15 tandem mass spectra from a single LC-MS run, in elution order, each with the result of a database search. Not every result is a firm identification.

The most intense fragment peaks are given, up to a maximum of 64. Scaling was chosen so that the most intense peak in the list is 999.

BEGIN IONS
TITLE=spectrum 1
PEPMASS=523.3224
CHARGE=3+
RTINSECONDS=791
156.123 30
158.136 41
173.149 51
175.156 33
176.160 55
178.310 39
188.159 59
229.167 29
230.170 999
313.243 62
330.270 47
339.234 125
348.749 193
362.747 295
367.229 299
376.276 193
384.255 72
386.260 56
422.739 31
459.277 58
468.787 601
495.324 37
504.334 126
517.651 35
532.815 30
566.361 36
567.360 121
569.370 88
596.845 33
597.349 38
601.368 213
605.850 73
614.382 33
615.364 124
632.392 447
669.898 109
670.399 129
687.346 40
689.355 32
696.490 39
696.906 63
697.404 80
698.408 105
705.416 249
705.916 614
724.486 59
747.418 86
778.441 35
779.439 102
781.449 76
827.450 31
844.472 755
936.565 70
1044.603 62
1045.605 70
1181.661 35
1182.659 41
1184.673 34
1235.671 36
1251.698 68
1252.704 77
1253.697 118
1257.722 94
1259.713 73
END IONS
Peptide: [TMT6plex]-HK[TMT6plex]PDQQK[TMT6plex] [99%]
PTMs: a TMT 6/10/11-plex tag on the N-terminus, a TMT 6/10/11-plex tag on K2 and a TMT 6/10/11-plex tag on K7; Protein match: Transketolase (Tkt, P40142); Residues: 5-11; Cleavage: one end was not made by the enzyme
Annotated peaks: 230.170 = intact tag | 339.234 = a1 | 362.747 = b2²⁺ | 367.229 = b1 | 376.276 = y1 | 422.739 = y5²⁺ | 468.787 = b4²⁺ | 504.334 = y2 | 517.651 = precursor-NH3³⁺ | 532.815 = b5²⁺ | 596.845 = b6²⁺ | 597.349 = b6²⁺ iso1 | 601.368 = y6²⁺ | 614.382 = y3-H2O | 615.364 = y3-NH3 | 632.392 = y3 | 696.490 = a2 | 724.486 = b2 | 747.418 = y4 | 827.450 = y5-NH3 | 844.472 = y5 | 936.565 = b4

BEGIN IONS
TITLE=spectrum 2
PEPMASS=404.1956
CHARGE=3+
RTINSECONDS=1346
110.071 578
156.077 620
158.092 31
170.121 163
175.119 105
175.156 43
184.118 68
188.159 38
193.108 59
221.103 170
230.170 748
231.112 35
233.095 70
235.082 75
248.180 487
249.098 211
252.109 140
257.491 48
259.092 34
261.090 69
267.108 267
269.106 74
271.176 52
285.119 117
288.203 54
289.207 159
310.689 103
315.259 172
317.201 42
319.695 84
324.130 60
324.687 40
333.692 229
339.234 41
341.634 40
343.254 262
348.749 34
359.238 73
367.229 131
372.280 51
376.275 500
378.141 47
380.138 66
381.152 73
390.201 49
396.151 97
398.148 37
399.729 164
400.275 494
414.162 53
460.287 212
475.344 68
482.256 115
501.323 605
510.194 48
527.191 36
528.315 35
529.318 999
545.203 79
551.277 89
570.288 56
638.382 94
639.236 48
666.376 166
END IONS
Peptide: [TMT6plex]-IGEHMEEH [99%]
PTMs: a TMT 6/10/11-plex tag on the N-terminus; Protein match: Thioredoxin reductase 1, cytoplasmic (Txnrd1, Q9JMH6); Residues: 350-357; Cleavage: one end was not made by the enzyme
Annotated peaks: 110.071 = imm. H | 156.077 = y1 | 230.170 = intact tag | 233.095 = int ME-CO | 259.092 = int EE | 261.090 = int ME | 267.108 = y2-H2O | 269.106 = int HM | 285.119 = y2 | 315.259 = a1 | 324.130 = int GEH | 324.687 = b4-H2O²⁺ | 333.692 = b4²⁺ | 341.634 = y5²⁺ | 343.254 = b1 | 372.280 = a2 | 380.138 = int EHM-H2O | 396.151 = y3-H2O | 398.148 = int EHM | 400.275 = b2 | 414.162 = y3 | 501.323 = a3 | 527.191 = y4-H2O | 529.318 = b3 | 545.203 = y4 | 638.382 = a4 | 666.376 = b4

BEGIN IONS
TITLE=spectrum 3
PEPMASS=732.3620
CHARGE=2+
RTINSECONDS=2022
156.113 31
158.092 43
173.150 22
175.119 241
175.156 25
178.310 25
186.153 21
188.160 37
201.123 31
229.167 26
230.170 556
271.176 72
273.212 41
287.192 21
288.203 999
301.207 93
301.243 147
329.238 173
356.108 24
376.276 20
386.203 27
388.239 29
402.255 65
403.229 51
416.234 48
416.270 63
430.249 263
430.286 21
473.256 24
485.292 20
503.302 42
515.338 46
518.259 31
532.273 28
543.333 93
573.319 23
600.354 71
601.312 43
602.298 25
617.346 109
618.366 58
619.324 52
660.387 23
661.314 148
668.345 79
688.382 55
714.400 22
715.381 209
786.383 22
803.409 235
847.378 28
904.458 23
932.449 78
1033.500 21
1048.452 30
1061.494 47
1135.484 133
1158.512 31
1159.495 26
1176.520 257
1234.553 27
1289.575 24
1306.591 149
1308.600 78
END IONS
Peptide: [TMT6plex]-VSSNADEEDIR [99%]
PTMs: a TMT 6/10/11-plex tag on the N-terminus; Protein match: Isocitrate dehydrogenase [NAD] subunit gamma 1, mitochondrial (Idh3g, P70404); Residues: 91-101; Cleavage: one end was not made by the enzyme
Annotated peaks: 158.092 = y1-NH3 | 175.119 = y1 | 230.170 = intact tag | 271.176 = y2-NH3 | 288.203 = y2 | 301.243 = a1 | 329.238 = b1 | 386.203 = y3-NH3 | 403.229 = y3 | 416.270 = b2 | 485.292 = b3-H2O | 503.302 = b3 | 532.273 = y4 | 617.346 = b4 | 660.387 = a5 | 661.314 = y5 | 688.382 = b5 | 786.383 = b6-NH3 | 803.409 = b6 | 847.378 = y7 | 904.458 = a7 | 932.449 = b7 | 1033.500 = a8 | 1048.452 = y9 | 1061.494 = b8 | 1135.484 = y10 | 1158.512 = b9-H2O | 1159.495 = b9-NH3 | 1176.520 = b9

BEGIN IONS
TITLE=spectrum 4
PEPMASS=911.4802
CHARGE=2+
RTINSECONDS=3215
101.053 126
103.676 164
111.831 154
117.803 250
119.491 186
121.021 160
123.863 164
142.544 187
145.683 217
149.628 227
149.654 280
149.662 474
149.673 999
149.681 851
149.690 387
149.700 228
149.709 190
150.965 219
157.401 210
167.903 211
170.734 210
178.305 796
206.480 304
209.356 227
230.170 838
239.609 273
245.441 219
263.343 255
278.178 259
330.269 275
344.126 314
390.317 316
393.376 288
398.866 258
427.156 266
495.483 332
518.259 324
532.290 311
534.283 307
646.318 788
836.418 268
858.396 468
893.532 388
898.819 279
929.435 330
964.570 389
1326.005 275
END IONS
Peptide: [TMT6plex]-GC[Carbamidomethyl]AQPDAPGVYTK[TMT6plex] [55%]
Annotated peaks: 230.170 = intact tag | 518.259 = b3 | 646.318 = b4 | 858.396 = b6 | 893.532 = y6 | 929.435 = b7 | 964.570 = y7

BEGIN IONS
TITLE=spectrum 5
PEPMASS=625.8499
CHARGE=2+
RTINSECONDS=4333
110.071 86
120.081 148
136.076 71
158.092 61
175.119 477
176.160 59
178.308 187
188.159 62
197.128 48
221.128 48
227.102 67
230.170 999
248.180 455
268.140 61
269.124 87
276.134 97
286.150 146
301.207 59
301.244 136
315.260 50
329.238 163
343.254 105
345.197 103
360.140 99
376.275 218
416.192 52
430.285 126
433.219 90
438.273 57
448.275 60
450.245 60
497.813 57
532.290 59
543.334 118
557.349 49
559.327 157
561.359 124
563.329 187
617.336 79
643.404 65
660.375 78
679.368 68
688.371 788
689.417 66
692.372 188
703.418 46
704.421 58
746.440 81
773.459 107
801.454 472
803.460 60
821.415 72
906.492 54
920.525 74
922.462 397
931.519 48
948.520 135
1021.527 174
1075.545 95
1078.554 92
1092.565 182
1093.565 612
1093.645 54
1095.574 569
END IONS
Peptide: [TMT6plex]-VTEELFQR [99%]
PTMs: a TMT 6/10/11-plex tag on the N-terminus; Protein match: Valine--tRNA ligase (Vars1, Q9Z1Q9); Residues: 1066-1073; Cleavage: one end was not made by the enzyme
Annotated peaks: 120.081 = imm. F | 158.092 = y1-NH3 | 175.119 = y1 | 230.170 = intact tag | 286.150 = y2-NH3 | 301.244 = a1 | 329.238 = b1 | 360.140 = int TEE | 430.285 = b2 | 433.219 = y3-NH3 | 450.245 = y3 | 559.327 = b3 | 563.329 = y4 | 617.336 = precursor-NH3²⁺ | 660.375 = a4 | 688.371 = b4 | 692.372 = y5 | 773.459 = a5 | 801.454 = b5 | 821.415 = y6 | 920.525 = a6 | 922.462 = y7 | 948.520 = b6

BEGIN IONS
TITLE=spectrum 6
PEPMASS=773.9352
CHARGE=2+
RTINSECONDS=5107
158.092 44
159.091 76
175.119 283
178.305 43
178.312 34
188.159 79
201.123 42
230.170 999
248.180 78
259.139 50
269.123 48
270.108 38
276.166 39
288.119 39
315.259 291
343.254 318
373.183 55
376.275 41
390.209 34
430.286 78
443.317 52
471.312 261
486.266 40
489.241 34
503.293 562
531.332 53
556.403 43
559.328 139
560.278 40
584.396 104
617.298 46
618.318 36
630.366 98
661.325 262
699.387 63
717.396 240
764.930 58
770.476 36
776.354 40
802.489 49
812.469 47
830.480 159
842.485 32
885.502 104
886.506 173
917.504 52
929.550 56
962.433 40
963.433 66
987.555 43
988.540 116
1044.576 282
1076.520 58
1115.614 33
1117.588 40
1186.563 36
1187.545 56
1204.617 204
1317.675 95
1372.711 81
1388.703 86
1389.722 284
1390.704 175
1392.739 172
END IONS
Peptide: [TMT6plex]-ISEASLVDLNTR [99%]
PTMs: a TMT 6/10/11-plex tag on the N-terminus; Protein match: Mitochondrial amidoxime reducing component 2 (Mtarc2, Q922Q1); Residues: 217-228; Cleavage: one end was not made by the enzyme
Annotated peaks: 158.092 = y1-NH3 | 175.119 = y1 | 201.123 = int SL | 230.170 = intact tag | 259.139 = y2-NH3 | 270.108 = int SEA-H2O | 276.166 = y2 | 288.119 = int SEA | 315.259 = a1 | 343.254 = b1 | 373.183 = y3-NH3 | 390.209 = y3 | 430.286 = b2 | 486.266 = y4-NH3 | 503.293 = y4 | 531.332 = a3 | 559.328 = b3 | 618.318 = y5 | 630.366 = b4 | 699.387 = b5-H2O | 717.396 = b5 | 764.930 = precursor-H2O²⁺ | 802.489 = a6 | 812.469 = b6-H2O | 830.480 = b6 | 917.504 = y8 | 929.550 = b7 | 988.540 = y9 | 1044.576 = b8 | 1117.588 = y10 | 1204.617 = y11

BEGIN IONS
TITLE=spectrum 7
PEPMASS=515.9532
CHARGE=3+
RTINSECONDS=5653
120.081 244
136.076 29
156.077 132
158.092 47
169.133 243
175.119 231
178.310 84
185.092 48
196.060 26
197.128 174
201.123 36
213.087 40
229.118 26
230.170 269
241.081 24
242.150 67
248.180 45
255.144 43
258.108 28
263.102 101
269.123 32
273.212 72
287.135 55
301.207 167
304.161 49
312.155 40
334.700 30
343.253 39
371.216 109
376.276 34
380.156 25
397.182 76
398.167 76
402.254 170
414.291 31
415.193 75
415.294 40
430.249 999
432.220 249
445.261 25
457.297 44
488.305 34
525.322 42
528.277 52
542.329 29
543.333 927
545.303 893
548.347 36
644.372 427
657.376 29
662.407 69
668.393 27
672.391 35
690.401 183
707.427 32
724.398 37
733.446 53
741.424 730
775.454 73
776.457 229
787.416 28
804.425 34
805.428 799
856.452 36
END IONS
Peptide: [TMT6plex]-AELFDPVIQER [99%]
PTMs: a TMT 6/10/11-plex tag on the N-terminus; Protein match: Creatine kinase U-type, mitochondrial (Ckmt1, P30275); Residues: 120-130; Cleavage: one end was not made by the enzyme
Annotated peaks: 120.081 = imm. F | 158.092 = y1-NH3 | 169.133 = int PV-CO | 175.119 = y1 | 185.092 = int DP-CO | 197.128 = int PV | 213.087 = int DP | 230.170 = intact tag | 242.150 = int IQ | 258.108 = int QE | 263.102 = int FD | 273.212 = a1 | 287.135 = y2-NH3 | 301.207 = b1 | 304.161 = y2 | 312.155 = int DPV | 371.216 = y6²⁺ | 402.254 = a2 | 415.193 = y3-NH3 | 430.249 = b2 | 432.220 = y3 | 525.322 = b3-H2O | 528.277 = y4-NH3 | 543.333 = b3 | 545.303 = y4 | 644.372 = y5 | 662.407 = a4 | 672.391 = b4-H2O | 690.401 = b4 | 724.398 = y6-NH3 | 741.424 = y6 | 787.416 = b5-H2O | 805.428 = b5 | 856.452 = y7

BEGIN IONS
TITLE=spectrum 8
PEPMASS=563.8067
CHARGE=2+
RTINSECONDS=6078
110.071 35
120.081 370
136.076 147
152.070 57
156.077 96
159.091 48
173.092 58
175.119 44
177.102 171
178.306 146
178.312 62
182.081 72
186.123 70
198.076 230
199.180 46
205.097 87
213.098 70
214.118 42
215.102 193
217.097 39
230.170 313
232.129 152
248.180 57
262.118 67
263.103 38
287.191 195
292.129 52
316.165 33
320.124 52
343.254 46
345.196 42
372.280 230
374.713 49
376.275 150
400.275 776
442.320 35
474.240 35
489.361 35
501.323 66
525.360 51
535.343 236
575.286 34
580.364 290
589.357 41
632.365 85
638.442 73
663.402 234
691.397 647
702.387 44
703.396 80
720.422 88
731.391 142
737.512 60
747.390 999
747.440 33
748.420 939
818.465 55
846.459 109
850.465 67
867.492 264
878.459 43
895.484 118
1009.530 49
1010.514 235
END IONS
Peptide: [TMT6plex]-GLYQGFNV [99%]
PTMs: a TMT 6/10/11-plex tag on the N-terminus; Protein match: ADP/ATP translocase 2 (Slc25a5, P51881); Residues: 172-179; Cleavage: one end was not made by the enzyme
Annotated peaks: 120.081 = imm. F | 136.076 = imm. Y | 177.102 = int GF-CO | 205.097 = int GF | 214.118 = y2-H2O | 215.102 = y2-NH3 | 230.170 = intact tag | 232.129 = y2 | 262.118 = int FN | 287.191 = b1 | 292.129 = int YQ | 372.280 = a2 | 400.275 = b2 | 535.343 = a3 | 663.402 = a4 | 691.397 = b4 | 720.422 = a5 | 731.391 = b5-NH3 | 748.420 = b5 | 867.492 = a6 | 878.459 = b6-NH3 | 895.484 = b6 | 1009.530 = b7

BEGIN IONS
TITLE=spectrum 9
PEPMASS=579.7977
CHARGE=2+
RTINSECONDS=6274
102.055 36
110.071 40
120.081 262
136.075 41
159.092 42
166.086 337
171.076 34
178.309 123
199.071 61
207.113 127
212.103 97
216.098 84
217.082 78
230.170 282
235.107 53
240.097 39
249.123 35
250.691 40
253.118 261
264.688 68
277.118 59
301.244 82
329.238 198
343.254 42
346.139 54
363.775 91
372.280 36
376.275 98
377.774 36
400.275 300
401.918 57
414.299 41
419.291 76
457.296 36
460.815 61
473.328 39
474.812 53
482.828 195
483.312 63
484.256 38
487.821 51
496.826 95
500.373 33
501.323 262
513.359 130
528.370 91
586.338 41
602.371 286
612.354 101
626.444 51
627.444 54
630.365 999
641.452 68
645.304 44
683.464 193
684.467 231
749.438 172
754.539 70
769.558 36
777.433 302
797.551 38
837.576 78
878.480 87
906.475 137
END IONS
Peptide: [TMT6plex]-VATEFESF [99%]
PTMs: a TMT 6/10/11-plex tag on the N-terminus; Protein match: Caspase-3 (Casp3, P70677); Residues: 243-250; Cleavage: one end was not made by the enzyme
Annotated peaks: 102.055 = imm. E | 120.081 = imm. F | 166.086 = y1 | 199.071 = int ES-H2O | 217.082 = int ES | 230.170 = intact tag | 235.107 = y2-H2O | 249.123 = int EF-CO | 253.118 = y2 | 277.118 = int EF | 301.244 = a1 | 329.238 = b1 | 372.280 = a2 | 400.275 = b2 | 473.328 = a3 | 483.312 = b3-H2O | 501.323 = b3 | 602.371 = a4 | 612.354 = b4-H2O | 630.365 = b4 | 749.438 = a5 | 777.433 = b5 | 878.480 = a6 | 906.475 = b6

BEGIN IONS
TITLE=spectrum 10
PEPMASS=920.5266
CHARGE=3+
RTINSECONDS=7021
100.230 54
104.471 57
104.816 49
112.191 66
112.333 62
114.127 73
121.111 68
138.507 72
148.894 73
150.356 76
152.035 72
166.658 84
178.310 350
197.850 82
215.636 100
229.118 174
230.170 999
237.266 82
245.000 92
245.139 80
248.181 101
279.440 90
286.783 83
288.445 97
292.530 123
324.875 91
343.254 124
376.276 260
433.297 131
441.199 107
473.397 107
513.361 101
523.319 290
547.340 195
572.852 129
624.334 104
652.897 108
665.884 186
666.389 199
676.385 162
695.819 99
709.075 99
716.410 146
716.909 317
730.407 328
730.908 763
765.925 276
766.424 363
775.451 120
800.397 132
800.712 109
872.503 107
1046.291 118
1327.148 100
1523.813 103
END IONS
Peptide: [TMT6plex]-SLK[TMT6plex]EEVGEEAIVELVENGK[TMT6plex] [99%]
PTMs: a TMT 6/10/11-plex tag on the N-terminus, a TMT 6/10/11-plex tag on K3 and a TMT 6/10/11-plex tag on K19; Protein match: Myosin-9 (Myh9, Q8VDD5); Residues: 45-63; Cleavage: one end was not made by the enzyme
Annotated peaks: 230.170 = intact tag | 376.276 = y1 | 433.297 = y2 | 523.319 = b5²⁺ | 547.340 = y3 | 572.852 = b6²⁺ | 665.884 = b8²⁺ | 666.389 = b8²⁺ iso1 | 676.385 = y4 | 730.407 = b9²⁺ | 765.925 = b10²⁺ | 766.424 = b10²⁺ iso1 | 775.451 = y5

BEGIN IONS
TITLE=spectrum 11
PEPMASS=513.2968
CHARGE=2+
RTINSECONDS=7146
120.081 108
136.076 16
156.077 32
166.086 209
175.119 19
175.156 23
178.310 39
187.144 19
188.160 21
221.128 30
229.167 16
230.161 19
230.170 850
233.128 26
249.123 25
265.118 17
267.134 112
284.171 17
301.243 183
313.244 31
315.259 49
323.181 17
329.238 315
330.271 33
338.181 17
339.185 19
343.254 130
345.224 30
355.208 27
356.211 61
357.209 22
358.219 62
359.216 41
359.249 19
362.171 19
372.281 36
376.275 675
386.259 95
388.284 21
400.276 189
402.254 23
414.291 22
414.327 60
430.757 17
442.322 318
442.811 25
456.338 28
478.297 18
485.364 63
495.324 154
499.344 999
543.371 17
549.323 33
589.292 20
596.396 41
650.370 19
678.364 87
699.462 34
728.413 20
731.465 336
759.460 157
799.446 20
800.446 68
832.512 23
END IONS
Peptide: [TMT6plex]-VLGPYTF [98%]
PTMs: a TMT 6/10/11-plex tag on the N-terminus; Cleavage: one end was not made by the enzyme
Annotated peaks: 120.081 = imm. F | 136.076 = imm. Y | 166.086 = y1 | 230.170 = intact tag | 249.123 = y2-H2O | 265.118 = int YT | 267.134 = y2 | 301.243 = a1 | 329.238 = b1 | 362.171 = int PYT | 414.327 = a2 | 442.322 = b2 | 499.344 = b3 | 596.396 = b4 | 731.465 = a5 | 759.460 = b5

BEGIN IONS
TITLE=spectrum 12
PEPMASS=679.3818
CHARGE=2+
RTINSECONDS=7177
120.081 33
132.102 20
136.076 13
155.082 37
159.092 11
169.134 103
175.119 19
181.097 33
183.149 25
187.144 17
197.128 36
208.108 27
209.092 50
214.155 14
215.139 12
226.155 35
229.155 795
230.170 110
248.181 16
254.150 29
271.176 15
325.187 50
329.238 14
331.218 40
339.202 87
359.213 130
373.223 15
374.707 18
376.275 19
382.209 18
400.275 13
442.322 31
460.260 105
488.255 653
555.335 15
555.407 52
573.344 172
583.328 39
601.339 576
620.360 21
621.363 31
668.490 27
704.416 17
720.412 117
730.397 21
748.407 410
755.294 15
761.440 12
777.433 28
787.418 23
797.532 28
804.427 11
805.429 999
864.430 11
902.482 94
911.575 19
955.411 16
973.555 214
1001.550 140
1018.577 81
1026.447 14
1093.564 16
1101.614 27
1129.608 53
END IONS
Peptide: [TMT6plex]-EEIFGPVQPL [85%]; or [TMT6plex]-EEIFGPVQPI [10%]
PTMs: a TMT 6/10/11-plex tag on the N-terminus
Annotated peaks (first sequence): 120.081 = imm. F | 132.102 = y1 | 155.082 = int GP | 169.134 = int PV-CO | 197.128 = int PV | 229.155 = y2 | 230.170 = intact tag | 254.150 = int GPV | 325.187 = int PVQ | 331.218 = a1 | 339.202 = y3-H2O | 359.213 = b1 | 382.209 = int GPVQ | 460.260 = a2 | 488.255 = b2 | 573.344 = a3 | 583.328 = b3-H2O | 601.339 = b3 | 720.412 = a4 | 730.397 = b4-H2O | 748.407 = b4 | 777.433 = a5 | 787.418 = b5-H2O | 805.429 = b5 | 902.482 = b6 | 973.555 = a7 | 1001.550 = b7 | 1101.614 = a8 | 1129.608 = b8

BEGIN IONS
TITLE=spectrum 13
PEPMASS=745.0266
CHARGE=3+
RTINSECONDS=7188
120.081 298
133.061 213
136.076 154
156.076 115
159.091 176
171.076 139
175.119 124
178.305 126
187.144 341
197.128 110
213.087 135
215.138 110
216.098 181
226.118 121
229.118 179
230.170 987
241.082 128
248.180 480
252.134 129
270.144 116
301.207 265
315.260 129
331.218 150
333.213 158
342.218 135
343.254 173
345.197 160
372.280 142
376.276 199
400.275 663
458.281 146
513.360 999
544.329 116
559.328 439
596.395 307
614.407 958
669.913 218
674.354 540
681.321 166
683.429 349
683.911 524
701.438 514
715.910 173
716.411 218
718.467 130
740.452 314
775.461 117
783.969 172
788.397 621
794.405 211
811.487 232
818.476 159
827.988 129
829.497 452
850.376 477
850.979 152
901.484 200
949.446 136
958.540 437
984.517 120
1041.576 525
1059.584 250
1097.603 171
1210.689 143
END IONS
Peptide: [TMT6plex]-AVLTSQETLFGGSDC[Carbamidomethyl]TGNF [90%]
PTMs: a TMT 6/10/11-plex tag on the N-terminus and carbamidomethylation on C15; Cleavage: one end was not made by the enzyme
Annotated peaks: 120.081 = imm. F | 230.170 = intact tag | 301.207 = b1 | 372.280 = a2 | 400.275 = b2 | 513.360 = b3 | 596.395 = b4-H2O | 614.407 = b4 | 683.429 = b5-H2O | 701.438 = b5 | 811.487 = b6-H2O | 829.497 = b6 | 958.540 = b7 | 1041.576 = b8-H2O | 1059.584 = b8

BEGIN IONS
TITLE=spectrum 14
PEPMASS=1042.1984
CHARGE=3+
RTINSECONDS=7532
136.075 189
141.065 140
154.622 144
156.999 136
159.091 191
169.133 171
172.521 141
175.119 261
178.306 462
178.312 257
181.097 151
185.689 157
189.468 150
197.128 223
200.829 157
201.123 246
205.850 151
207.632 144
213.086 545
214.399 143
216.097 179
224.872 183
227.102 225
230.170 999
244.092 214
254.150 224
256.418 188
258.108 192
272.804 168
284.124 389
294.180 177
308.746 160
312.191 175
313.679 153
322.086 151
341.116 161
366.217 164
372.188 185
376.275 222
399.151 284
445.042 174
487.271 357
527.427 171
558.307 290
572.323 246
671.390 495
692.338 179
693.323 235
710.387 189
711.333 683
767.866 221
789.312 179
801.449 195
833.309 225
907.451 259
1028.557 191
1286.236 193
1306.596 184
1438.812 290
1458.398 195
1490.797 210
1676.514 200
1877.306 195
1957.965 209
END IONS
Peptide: [TMT6plex]-YC[Carbamidomethyl]GTPVGC[Carbamidomethyl]TNIAYPTLVVELMPNGLR [80%]
Annotated peaks: 136.075 = imm. Y | 175.119 = y1 | 230.170 = intact tag | 671.390 = y12²⁺ | 693.323 = b4-H2O | 711.333 = b4 | 801.449 = y14²⁺ | 907.451 = b6 | 1028.557 = y9 | 1438.812 = y13

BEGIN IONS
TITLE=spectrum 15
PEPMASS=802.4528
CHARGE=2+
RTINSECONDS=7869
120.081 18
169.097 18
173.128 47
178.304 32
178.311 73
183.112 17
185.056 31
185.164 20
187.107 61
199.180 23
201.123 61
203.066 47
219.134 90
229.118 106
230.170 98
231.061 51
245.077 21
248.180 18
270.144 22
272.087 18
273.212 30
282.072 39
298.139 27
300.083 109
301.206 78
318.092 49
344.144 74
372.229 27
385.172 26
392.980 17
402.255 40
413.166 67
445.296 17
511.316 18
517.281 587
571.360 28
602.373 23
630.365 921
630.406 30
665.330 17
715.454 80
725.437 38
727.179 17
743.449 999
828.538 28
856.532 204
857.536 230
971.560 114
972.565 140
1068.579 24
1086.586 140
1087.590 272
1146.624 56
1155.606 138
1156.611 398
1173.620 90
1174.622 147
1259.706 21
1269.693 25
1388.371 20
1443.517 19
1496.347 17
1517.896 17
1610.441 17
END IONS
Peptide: [TMT6plex]-ATDLLLDDSLVSL [99%]
PTMs: a TMT 6/10/11-plex tag on the N-terminus; Protein match: Peroxiredoxin-5, mitochondrial (Prdx5, P99029); Residues: 156-168; Cleavage: one end was not made by the enzyme
Annotated peaks: 169.097 = int VS-H2O | 185.056 = int DS-H2O | 187.107 = int VS | 201.123 = y2-H2O | 203.066 = int DS | 219.134 = y2 | 229.118 = int DL | 230.170 = intact tag | 231.061 = int DD | 273.212 = a1 | 300.083 = int DDS-H2O | 301.206 = b1 | 318.092 = int DDS | 344.144 = int LDD | 402.255 = b2 | 517.281 = b3 | 602.373 = a4 | 630.365 = b4 | 715.454 = a5 | 725.437 = b5-H2O | 743.449 = b5 | 828.538 = a6 | 856.532 = b6 | 971.560 = b7 | 972.565 = b7 iso1 | 1068.579 = b8-H2O | 1086.586 = b8 | 1155.606 = b9-H2O | 1173.620 = b9

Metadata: The biological material was derived from Mus musculus. Recorded for this sample: material: jejunal tissue. The digest was prepared with trypsin. Spectra from Orbitrap Fusion Lumos, fragmentation method HCD.